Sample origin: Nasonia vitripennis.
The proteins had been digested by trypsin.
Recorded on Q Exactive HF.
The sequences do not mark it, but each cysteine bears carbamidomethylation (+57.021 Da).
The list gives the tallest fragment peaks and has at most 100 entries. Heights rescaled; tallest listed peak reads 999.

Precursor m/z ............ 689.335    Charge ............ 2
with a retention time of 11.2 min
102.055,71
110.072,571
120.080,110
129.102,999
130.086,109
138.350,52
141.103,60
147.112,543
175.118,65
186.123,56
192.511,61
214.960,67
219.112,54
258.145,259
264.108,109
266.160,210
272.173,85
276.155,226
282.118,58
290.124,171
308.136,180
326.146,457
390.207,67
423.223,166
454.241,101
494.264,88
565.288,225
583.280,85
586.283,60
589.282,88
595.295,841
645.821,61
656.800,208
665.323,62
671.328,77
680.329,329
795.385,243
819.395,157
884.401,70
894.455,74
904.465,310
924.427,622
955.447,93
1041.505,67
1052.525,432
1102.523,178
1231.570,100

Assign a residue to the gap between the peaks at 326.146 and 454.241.
Taking the difference yields 128.095, in agreement with lysine (K), residue mass 128.095.

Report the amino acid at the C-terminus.
Lysine [K].

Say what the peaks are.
[(147.112, "y1 +K"), (276.155, "y2 +E"), (423.223, "y3 +F"), (494.264, "y4 +A"), (565.288, "y5 +A"), (795.385, "y7 +TE"), (924.427, "y8 +E"), (1052.525, "y9 +K"), (595.295, "y10^2+ +H"), (645.821, "y11^2+ +T"), (326.146, "b3 +STH"), (454.241, "b4 +K"), (583.280, "b5 +E"), (884.401, "b8 +TEA"), (955.447, "b9 +A"), (1102.523, "b10 +F"), (1231.570, "b11 +E"), (129.102, "y1-18"), (130.086, "y1-17"), (258.145, "y2-18"), (586.283, "y10-18^2+"), (308.136, "b3-18"), (680.329, "prec-18^2+"), (219.112, "internal AF"), (266.160, "internal HK"), (102.055, "imm(E)"), (110.072, "imm(H)"), (120.080, "imm(F)")]

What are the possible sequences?
STHKETEAAFEK (prob. 0.99)

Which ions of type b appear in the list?
b3, b4, b5, b8, b9, b10 and b11.

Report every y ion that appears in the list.
y1, y2, y3, y4, y5, y7, y8, y9, y10 and y11.

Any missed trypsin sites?
No cut occurred after K4, so the count is 1.

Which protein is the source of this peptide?
glutamate synthase (NADH) (A0A7M7QRP9), residues 107 to 118; the same sequence is also encoded elsewhere (other genes: 1).